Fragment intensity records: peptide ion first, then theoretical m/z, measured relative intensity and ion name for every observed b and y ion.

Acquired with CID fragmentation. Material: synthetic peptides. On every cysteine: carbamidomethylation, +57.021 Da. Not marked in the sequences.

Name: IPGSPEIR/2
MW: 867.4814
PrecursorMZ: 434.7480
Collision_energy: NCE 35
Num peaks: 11
211.1441 3 b2
257.6528 1 y4(2+)
288.2030 10 y2
355.1976 4 b4
378.2060 100 y7(2+)
417.2456 1 y3
514.2984 8 y4
581.2930 6 b6
601.3304 1 y5
658.3519 16 y6
755.4046 7 y7

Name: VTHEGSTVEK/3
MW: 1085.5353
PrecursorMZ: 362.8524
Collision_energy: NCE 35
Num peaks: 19
147.1128 5 y1
188.1155 2 y3(2+)
201.1234 6 b2
238.6394 9 y4(2+)
262.6268 2 b5(2+)
276.1554 8 y2
282.1554 5 y5(2+)
306.1428 3 b6(2+)
338.1823 6 b3
356.6667 64 b7(2+)
375.2238 17 y3
443.7169 11 y8(2+)
470.7222 3 b9(2+)
476.2715 14 y4
494.2407 100 y9(2+)
563.3035 5 y5
611.2784 9 b6
712.3260 5 b7
749.3676 3 y7

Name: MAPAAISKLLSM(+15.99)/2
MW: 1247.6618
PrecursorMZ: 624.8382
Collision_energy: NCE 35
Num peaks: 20
253.0853 13 y2
300.1376 1 b3
366.1693 4 y3
371.1747 2 b4
442.2119 6 b5
479.2534 3 y4
523.7994 100 y10(2+)
555.2960 9 b6
559.3179 2 y11(2+)
607.3484 17 y5
642.3279 4 b7
694.3804 15 y6
770.4229 3 b8
807.4645 10 y7
878.5016 6 y8
883.5070 5 b9
949.5387 2 y9
996.5911 32 b10
1046.5914 3 y10
1083.6230 5 b11

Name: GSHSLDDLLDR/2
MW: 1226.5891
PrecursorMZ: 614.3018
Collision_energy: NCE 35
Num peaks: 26
175.1190 2 y1
241.6215 1 b5(2+)
282.1197 7 b3
290.1459 4 y2
299.1350 1 b6(2+)
356.6485 2 b7(2+)
369.1517 8 b4
403.2299 4 y3
413.1905 6 b8(2+)
430.2296 2 y7(2+)
469.7325 12 b9(2+)
473.7456 3 y8(2+)
482.2358 8 b5
516.3140 26 y4
527.2460 7 b10(2+)
542.2751 100 y9(2+)
585.7911 62 y10(2+)
597.2627 38 b6
631.3409 16 y5
712.2897 10 b7
746.3679 24 y6
825.3737 4 b8
859.4520 19 y7
938.4578 3 b9
946.4840 42 y8
1053.4847 5 b10

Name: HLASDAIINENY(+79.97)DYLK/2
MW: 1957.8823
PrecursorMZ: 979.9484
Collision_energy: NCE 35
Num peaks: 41
322.1874 4 b3
409.2194 5 b4
411.2294 1 b8(2+)
423.2602 13 y3
468.2509 4 b9(2+)
524.2463 26 b5
538.2871 13 y4
569.7263 3 y8(2+)
589.7936 1 b11(2+)
595.2834 24 b6
626.2683 2 y9(2+)
682.8103 2 y10(2+)
708.3675 61 b7
711.3085 4 b12(2+)
718.3289 7 y11(2+)
768.8220 4 b13(2+)
775.8423 3 y12(2+)
781.3168 7 y5
819.3584 4 y13(2+)
821.4516 70 b8
850.3536 94 b14(2+)
854.8770 5 y14(2+)
895.3597 32 y6
906.8956 13 b15(2+)
911.4189 6 y15(2+)
935.4945 25 b9
1024.4023 5 y7
1064.5371 20 b10
1138.4452 100 y8
1178.5801 5 b11
1251.5293 84 y9
1364.6134 32 y10
1421.6097 8 b12
1435.6505 50 y11
1536.6366 18 b13
1550.6775 9 y12
1637.7095 32 y13
1699.7000 16 b14
1708.7466 64 y14
1812.7841 24 b15
1821.8307 2 y15

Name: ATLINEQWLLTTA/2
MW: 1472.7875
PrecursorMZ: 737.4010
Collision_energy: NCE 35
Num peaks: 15
292.1503 30 y3
399.2602 13 b4
405.2344 17 y4
513.3031 9 b5
518.3184 26 y5
642.3457 57 b6
704.3978 39 y6
770.4043 22 b7
832.4564 22 y7
956.4836 30 b8
961.4989 9 y8
1069.5676 61 b9
1075.5419 26 y9
1182.6517 100 b10
1283.6995 35 b11